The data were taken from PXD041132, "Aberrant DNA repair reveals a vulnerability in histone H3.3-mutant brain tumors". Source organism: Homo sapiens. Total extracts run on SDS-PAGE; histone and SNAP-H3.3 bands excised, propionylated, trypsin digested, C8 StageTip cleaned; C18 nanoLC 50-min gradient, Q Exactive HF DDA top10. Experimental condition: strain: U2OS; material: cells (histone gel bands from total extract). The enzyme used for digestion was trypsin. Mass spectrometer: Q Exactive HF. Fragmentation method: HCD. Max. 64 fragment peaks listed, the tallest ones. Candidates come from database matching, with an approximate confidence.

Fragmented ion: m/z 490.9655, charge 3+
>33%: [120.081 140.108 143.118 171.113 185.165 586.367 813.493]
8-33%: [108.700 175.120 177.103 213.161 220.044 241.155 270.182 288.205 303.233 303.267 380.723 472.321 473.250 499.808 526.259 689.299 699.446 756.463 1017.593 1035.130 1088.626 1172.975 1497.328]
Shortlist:
1. AVVLAGFGGLNK[Propionyl]LR (prob. 90%)
Elemental formula: C68H115N19O17 | Monoisotopic mass: 1469.8718 Da | Share of listed intensity explained: 70% | Cleavages seen: 11 of 13 | Organism: Homo sapiens | Measured neutral mass: 1469.875 Da
Fragment matches:
| m/z | ion |
|---|---|
| 175.120 | y1 |
| 288.205 | y2 |
| 472.321 | y3 |
| 586.367 | y4 |
| 699.446 | y5 |
| 756.463 | y6 |
| 813.493 | y7 |
| 1017.593 | y9 |
| 1088.626 | y10 |
| 171.113 | b2 |
| 270.182 | b3 |
| 143.118 | a2 |
| 185.165 | internal VL-CO |
| 213.161 | internal VL |
| 120.081 | F immonium |